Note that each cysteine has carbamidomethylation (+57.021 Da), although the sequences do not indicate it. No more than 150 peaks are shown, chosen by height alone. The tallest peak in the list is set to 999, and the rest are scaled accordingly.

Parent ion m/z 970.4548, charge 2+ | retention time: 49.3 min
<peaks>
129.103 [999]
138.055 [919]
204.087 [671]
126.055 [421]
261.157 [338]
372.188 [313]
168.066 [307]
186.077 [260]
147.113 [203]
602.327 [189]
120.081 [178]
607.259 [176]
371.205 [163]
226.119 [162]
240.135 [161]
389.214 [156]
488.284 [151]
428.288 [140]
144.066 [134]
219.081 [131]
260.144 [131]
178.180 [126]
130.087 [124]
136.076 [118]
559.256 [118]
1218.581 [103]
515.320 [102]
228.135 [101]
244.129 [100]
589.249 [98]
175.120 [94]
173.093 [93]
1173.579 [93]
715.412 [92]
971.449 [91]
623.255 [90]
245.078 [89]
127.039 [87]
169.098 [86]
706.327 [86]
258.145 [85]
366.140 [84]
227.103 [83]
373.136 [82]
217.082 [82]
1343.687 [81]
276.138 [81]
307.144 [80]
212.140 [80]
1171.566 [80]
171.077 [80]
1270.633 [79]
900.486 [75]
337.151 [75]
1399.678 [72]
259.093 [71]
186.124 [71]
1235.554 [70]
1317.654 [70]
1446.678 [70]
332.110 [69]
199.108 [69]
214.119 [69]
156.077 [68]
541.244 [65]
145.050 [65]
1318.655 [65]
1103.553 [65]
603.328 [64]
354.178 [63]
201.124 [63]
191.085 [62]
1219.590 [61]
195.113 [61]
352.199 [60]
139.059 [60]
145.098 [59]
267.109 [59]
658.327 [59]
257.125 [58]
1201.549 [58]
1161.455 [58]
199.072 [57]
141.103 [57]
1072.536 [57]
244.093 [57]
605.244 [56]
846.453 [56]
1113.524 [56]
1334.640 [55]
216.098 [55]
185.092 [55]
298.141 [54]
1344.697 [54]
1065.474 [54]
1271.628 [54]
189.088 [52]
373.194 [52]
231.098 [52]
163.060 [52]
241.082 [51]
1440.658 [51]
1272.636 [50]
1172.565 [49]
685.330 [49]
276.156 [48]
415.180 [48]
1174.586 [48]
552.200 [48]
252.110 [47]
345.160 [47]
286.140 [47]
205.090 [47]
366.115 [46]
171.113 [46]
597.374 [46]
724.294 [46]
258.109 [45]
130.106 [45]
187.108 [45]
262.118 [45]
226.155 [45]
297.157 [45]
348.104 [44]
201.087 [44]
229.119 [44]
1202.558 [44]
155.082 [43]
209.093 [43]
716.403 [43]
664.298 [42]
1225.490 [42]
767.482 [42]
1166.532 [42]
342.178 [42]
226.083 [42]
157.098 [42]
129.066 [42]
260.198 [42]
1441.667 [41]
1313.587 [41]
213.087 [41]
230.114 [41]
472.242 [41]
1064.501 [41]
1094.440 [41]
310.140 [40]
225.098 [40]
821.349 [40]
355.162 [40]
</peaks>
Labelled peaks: 129.103 is y1-H2O, 130.087 is y1-NH3, 130.106 is y1-H2O isotope, 147.113 is y1, 191.085 is a2, 219.081 is b2, 244.129 is y2-NH3, 261.157 is y2, 342.178 is int NVQ, 348.104 is b3-H2O, 366.115 is b3, 371.205 is y3-H2O, 372.188 is y3-NH3, 373.136 is int DEQ, 373.194 is int QML, 389.214 is y3, 472.242 is int KEVD, 488.284 is y4, 559.256 is b5-CH4SO, 602.327 is y5, 603.328 is y5 isotope, 605.244 is b5-H2O, 623.255 is b5, 658.327 is b6-CH4SO, 715.412 is y6, 846.453 is y7, 1103.553 is y9, 1201.549 is y10-NH3, 1202.558 is y10-NH3 isotope, 1218.581 is y10, 1219.590 is y10 isotope, 1225.490 is b10, 1317.654 is y11, 1318.655 is y11 isotope
Shortlist:
1. MSM[Oxidation]KEVDEQMLNVQNK - 70%
2. M[Oxidation]SMKEVDEQMLNVQNK - 30%
Observed mass: 1938.895 Da

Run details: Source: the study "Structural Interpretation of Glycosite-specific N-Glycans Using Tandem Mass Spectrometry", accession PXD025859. Recorded for this sample: organism: Mus musculus; material: brain; treatment: sialidase. The digesting enzyme was trypsin. Note that the data were acquired on Orbitrap Fusion Lumos with HCD fragmentation.